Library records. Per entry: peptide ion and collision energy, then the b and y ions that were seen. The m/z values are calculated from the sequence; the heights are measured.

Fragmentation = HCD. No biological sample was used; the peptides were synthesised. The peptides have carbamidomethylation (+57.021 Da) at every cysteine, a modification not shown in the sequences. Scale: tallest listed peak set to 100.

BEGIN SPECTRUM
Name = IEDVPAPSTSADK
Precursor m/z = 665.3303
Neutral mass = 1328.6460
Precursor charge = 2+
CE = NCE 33
Ion m/z|rel_int|ion
147.113|2|y1
243.134|26|b2
262.140|1|y2
333.177|1|y3
353.174|2|y7 2+
358.161|73|b3
420.209|4|y4
437.219|4|y9 2+
457.229|3|b4
486.753|1|y10 2+
521.257|3|y5
554.282|1|b5
608.289|2|y6
705.341|42|y7
776.378|7|y8
873.431|100|y9
972.500|5|y10
1087.527|12|y11
1216.569|2|y12
END SPECTRUM

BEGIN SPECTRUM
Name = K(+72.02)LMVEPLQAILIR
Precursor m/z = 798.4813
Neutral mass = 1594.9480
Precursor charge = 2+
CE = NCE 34
Ion m/z|rel_int|ion
175.119|30|y1
288.203|6|y2
314.207|48|b2
401.287|7|y3
445.248|53|b3
462.305|3|y8 2+
506.281|2|b8 2+
514.371|5|y4
544.316|4|b4
585.408|6|y5
713.467|4|y6
826.551|4|y7
923.604|100|y8
1052.646|54|y9
1151.715|40|y10
1282.755|69|y11
1395.839|9|y12
END SPECTRUM

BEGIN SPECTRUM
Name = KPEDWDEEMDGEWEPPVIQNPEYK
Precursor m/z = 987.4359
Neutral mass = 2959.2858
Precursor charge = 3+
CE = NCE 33
Ion m/z|rel_int|ion
147.113|5|y1
226.155|3|b2
310.176|18|y2
355.198|3|b3
439.219|1|y3
470.225|4|b4
536.271|22|y4
544.293|17|y9 2+
592.819|100|y10 2+
638.245|1|b10 2+
650.314|11|y5
656.304|5|b5
666.756|2|b11 2+
731.277|1|b12 2+
771.331|8|b6
778.373|12|y6
824.317|2|b13 2+
888.838|3|b14 2+
891.457|19|y7
900.373|6|b7
937.365|1|b15 2+
990.525|7|y8
1029.416|13|b8
1087.578|28|y9
1160.456|7|b9
1184.631|88|y10
1275.483|13|b10
1303.555|1|y21 2+
1313.674|7|y11
1332.505|4|b11
1461.547|31|b12
1499.753|2|y12
1647.627|6|b13
1776.669|12|b14
END SPECTRUM

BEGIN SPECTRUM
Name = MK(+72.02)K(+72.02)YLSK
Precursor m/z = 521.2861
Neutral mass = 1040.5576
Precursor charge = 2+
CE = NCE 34
Ion m/z|rel_int|ion
147.113|42|y1
234.145|63|y2
332.164|36|b2
347.229|34|y3
448.233|3|b6 2+
455.766|16|y6 2+
510.292|44|y4
532.280|47|b3
695.343|11|b4
710.408|100|y5
808.427|2|b5
910.524|69|y6
END SPECTRUM

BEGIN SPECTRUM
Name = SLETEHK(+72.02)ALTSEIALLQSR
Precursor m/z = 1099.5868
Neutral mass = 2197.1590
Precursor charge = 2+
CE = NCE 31
Ion m/z|rel_int|ion
175.119|33|y1
201.123|19|b2
262.151|32|y2
330.166|14|b3
390.210|52|y3
431.214|8|b4
503.294|50|y4
508.790|1|y9 2+
560.256|15|b5
591.804|2|b10 2+
616.378|32|y5
635.320|1|b11 2+
651.375|1|y12 2+
687.415|54|y6
697.315|58|b6
699.841|1|b12 2+
791.902|1|b14 2+
800.499|21|y7
819.962|30|y14 2+
884.484|3|y15 2+
897.431|100|b7
929.541|19|y8
935.007|4|y16 2+
968.468|62|b8
1012.531|1|b18 2+
1016.573|40|y9
1081.552|42|b9
1117.621|64|y10
1182.600|8|b10
1230.705|47|y11
1269.632|2|b11
1301.742|94|y12
1398.675|6|b12
1501.858|34|y13
1511.759|11|b13
1582.796|3|b14
1638.917|8|y14
1695.880|4|b15
1767.960|2|y15
END SPECTRUM

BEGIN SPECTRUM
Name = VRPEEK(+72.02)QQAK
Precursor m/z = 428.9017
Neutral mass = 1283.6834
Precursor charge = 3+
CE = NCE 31
Ion m/z|rel_int|ion
147.113|88|y1
218.150|63|y2
237.637|2|y4 2+
241.640|2|b4 2+
256.177|100|b2
306.161|2|b5 2+
337.695|25|y5 2+
346.208|32|y3
402.217|11|y6 2+
406.219|22|b6 2+
470.248|9|b7 2+
474.267|73|y4
482.272|46|b4
515.264|56|y8 2+
534.278|14|b8 2+
569.796|4|b9 2+
593.315|39|y9 2+
611.315|53|b5
674.383|37|y5
803.426|9|y6
811.431|10|b6
932.468|3|y7
939.489|10|b7
END SPECTRUM

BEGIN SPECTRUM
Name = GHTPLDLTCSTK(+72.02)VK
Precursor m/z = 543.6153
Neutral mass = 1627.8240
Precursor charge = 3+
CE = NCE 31
Ion m/z|rel_int|ion
147.113|62|y1
195.088|64|b2
246.181|20|y2
253.640|3|b5 2+
296.135|66|b3
311.153|7|b6 2+
317.692|4|y5 2+
367.695|15|b7 2+
393.188|3|b4
397.707|11|y6 2+
446.297|32|y3
498.234|1|b9 2+
506.272|11|b5
547.345|32|y4
562.287|20|y9 2+
618.829|1|y10 2+
621.299|67|b6
634.377|100|y5
734.383|51|b7
741.867|4|b13 2+
794.408|1|y6
835.431|11|b8
995.461|1|b9
1123.566|1|y9
END SPECTRUM

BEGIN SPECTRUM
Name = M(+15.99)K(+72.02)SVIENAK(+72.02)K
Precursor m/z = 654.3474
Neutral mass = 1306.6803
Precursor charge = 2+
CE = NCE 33
Ion m/z|rel_int|ion
147.113|25|y1
347.229|39|y2
348.159|57|b2
418.266|16|y3
435.191|15|b3
532.309|24|y4
534.259|8|b4
647.343|6|b5
661.352|43|y5
774.436|53|y6
776.386|3|b6
873.504|34|y7
960.536|100|y8
1160.652|9|y9
END SPECTRUM

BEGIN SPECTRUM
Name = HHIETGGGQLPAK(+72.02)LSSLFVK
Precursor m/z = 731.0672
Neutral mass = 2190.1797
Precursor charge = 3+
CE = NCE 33
Ion m/z|rel_int|ion
147.113|23|y1
197.128|6|y3 2+
246.181|11|y2
275.125|22|b2
366.675|17|b7 2+
388.209|11|b3
393.250|8|y3
395.186|16|b8 2+
459.215|27|b9 2+
497.303|3|y8 2+
506.334|6|y4
515.757|8|b10 2+
517.252|11|b4
581.348|57|y10 2+
593.366|6|y5
618.299|10|b5
637.890|3|y11 2+
675.321|9|b6
680.398|28|y6
699.860|4|b13 2+
732.342|14|b7
789.364|23|b8
793.482|32|y7
917.422|91|b9
993.598|24|y8
1030.506|42|b10
1064.635|18|y9
1161.688|100|y10
1198.596|7|b12
1274.772|4|y11
END SPECTRUM

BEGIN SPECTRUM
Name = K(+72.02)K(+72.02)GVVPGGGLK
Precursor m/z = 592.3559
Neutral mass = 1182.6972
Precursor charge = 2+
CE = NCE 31
Ion m/z|rel_int|ion
147.113|15|y1
216.134|1|y5 2+
260.197|4|y2
317.218|3|y3
374.240|4|y4
401.239|39|b2
405.740|1|b7 2+
431.261|5|y5
458.261|17|b3
492.298|4|y10 2+
528.314|100|y6
557.329|18|b4
627.382|29|y7
656.398|14|b5
726.451|7|y8
753.451|1|b6
783.472|99|y9
810.472|1|b7
924.515|3|b9
983.588|15|y10
1037.599|1|b10
END SPECTRUM

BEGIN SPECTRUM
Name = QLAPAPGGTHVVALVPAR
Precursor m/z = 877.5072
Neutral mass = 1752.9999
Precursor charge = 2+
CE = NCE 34
Ion m/z|rel_int|ion
175.119|100|y1
242.150|42|b2
313.187|41|b3
343.209|38|y3
442.277|13|y4
555.361|10|y5
588.846|12|y12 2+
626.398|21|y6
637.372|93|y13 2+
672.891|18|y14 2+
721.417|17|y15 2+
725.467|49|y7
824.535|19|y8
961.594|14|y9
1062.642|13|y10
1176.685|14|y12
1273.738|94|y13
1344.775|13|y14
1441.827|78|y15
END SPECTRUM

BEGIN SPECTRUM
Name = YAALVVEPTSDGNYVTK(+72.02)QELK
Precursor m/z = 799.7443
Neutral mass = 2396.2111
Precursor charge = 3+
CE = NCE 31
Ion m/z|rel_int|ion
147.113|78|y1
235.108|61|b2
260.197|25|y2
306.145|53|b3
359.211|3|y5 2+
389.239|2|y3
409.735|13|y6 2+
419.229|19|b4
517.298|23|y4
518.297|38|b5
617.366|27|b6
717.414|26|y5
746.408|8|b7
818.462|100|y6
826.412|17|y14 2+
843.461|5|b8
917.530|33|y7
940.468|7|y16 2+
944.509|7|b9
1046.544|2|y18 2+
1069.518|6|b19 2+
1080.594|11|y8
1146.568|6|b11
1317.632|3|b13
1651.817|2|y14
END SPECTRUM